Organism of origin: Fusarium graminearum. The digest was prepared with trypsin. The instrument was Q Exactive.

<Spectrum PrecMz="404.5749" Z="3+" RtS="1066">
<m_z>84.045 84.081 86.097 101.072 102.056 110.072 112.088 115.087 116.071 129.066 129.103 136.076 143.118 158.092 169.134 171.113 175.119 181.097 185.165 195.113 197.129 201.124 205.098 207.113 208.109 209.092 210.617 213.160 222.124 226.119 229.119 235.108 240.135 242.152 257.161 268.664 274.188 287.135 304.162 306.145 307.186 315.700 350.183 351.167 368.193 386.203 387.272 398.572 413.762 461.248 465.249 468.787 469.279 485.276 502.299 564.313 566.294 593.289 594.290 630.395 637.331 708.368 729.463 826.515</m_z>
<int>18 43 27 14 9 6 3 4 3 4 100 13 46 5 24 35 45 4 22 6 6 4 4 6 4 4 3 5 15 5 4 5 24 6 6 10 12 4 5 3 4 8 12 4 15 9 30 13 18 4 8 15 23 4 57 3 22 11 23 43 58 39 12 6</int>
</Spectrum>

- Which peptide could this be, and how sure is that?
  EKQPVKDLVR (confidence 99%)

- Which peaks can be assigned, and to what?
  84.045 Imm-E-H2O
84.081 Imm-K-NH3
86.097 Imm-L/I
101.072 Imm-Q
102.056 a1
112.088 Imm-R-NH3
158.092 y1-NH3
175.119 y1
240.135 b2-H2O
257.161 y2-NH3
274.188 y2
307.186 y5-NH3^2
315.700 y5^2
368.193 b3-H2O
386.203 b3
387.272 y3
398.572 p-H2O^3
413.762 y7^2
465.249 b4-H2O
468.787 y8-H2O^2
469.279 y8-NH3^2
485.276 y4-NH3
502.299 y4
564.313 b5-H2O
630.395 y5
729.463 y6
826.515 y7

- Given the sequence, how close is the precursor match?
  Using the theoretical m/z of 404.5751, one obtains an error of -0.4 ppm.

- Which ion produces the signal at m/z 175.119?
  The ion y1 gives the peak at m/z 175.119; it corresponds to the last residue (R), charge 1+.

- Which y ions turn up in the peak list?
  y1, y2, y3, y4, y5, y6 and y7.

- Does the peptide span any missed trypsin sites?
  2, namely after K2 and K6.